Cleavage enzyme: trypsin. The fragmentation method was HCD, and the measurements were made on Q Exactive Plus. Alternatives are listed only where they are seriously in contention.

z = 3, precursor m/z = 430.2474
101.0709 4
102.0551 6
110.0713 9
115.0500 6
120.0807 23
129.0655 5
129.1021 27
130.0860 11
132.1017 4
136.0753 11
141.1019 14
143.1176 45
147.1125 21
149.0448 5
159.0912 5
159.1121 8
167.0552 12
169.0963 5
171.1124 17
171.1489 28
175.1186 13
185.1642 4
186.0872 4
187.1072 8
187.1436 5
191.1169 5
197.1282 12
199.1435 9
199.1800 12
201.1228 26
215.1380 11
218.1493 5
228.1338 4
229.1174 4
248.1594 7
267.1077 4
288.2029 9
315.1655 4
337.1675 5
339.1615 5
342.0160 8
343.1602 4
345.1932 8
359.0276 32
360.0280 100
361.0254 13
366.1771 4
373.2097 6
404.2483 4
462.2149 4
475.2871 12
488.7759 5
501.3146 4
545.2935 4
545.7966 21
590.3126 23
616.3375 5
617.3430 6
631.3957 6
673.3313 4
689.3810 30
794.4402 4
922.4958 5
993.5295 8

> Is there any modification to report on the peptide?
Yes, this peptide carries a diglycine remnant of ubiquitin on K7.

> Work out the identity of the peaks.
| m/z | ion |
|---|---|
| 147.11 | y1 +K |
| 794.44 | y5 |
| 922.50 | y6 +Q |
| 993.53 | y7 +A |
| 545.80 | y8^2+ +P |
| 199.14 | b2 +VV |
| 129.10 | y1-H2O |
| 130.09 | y1-NH3 |
| 171.15 | a2 |
| 101.07 | imm(Q) |
| 102.06 | imm(E) |
| 136.08 | imm(Y) |

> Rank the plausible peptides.
VVPAQEK[GG]YIK [99%]